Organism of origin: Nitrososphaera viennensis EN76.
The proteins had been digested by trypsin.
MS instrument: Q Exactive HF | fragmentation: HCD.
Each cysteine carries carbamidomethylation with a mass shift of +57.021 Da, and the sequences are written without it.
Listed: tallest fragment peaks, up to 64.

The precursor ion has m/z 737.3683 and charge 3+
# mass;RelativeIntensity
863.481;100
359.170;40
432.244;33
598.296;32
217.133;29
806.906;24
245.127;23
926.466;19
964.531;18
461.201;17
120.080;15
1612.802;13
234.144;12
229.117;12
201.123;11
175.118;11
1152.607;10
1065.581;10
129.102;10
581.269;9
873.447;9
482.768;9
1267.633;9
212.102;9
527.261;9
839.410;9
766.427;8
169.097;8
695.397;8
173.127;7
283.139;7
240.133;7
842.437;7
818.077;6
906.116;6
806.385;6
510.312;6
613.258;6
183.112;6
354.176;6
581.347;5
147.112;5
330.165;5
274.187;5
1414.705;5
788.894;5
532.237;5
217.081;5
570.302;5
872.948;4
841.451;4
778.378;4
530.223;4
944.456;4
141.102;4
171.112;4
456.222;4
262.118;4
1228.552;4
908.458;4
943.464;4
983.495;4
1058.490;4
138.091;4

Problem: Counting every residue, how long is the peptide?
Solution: It has 21 residues.

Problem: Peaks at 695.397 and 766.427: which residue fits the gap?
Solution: Difference 71.030, in line with alanine (A) (residue mass 71.037).

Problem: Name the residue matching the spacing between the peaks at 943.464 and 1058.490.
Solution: The spacing of 115.026 matches aspartate (D), whose residue mass is 115.027.

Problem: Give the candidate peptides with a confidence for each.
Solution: PFNPAAPTFDSTTPANAHVVR 99%

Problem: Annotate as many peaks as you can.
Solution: 120.080 [immonium F]; 141.102 [internal PA-28]; 169.097 [internal PA]; 175.118 [y1]; 212.102 [internal NP]; 217.133 [a2]; 240.133 [internal PAA]; 245.127 [b2]; 262.118 [internal FN]; 274.187 [y2]; 283.139 [internal NPA]; 354.176 [internal NPAA]; 359.170 [b3]; 432.244 [y8^2+]; 456.222 [b4]; 461.201 [internal PTFD]; 482.768 [y9^2+]; 510.312 [y4]; 527.261 [b5]; 570.302 [a6]; 581.269 [b6-17]; 581.347 [y5]; 598.296 [b6]; 695.397 [y6]; 766.427 [y7]; 778.378 [b8-18]; 806.906 [y15^2+]; 863.481 [y8]; 926.466 [y18^2+]; 943.464 [b9]; 964.531 [y9]; 983.495 [y19^2+]; 1058.490 [b10]; 1065.581 [y10]; 1152.607 [y11]; 1228.552 [b12-18]; 1267.633 [y12]; 1414.705 [y13]; 1612.802 [y15]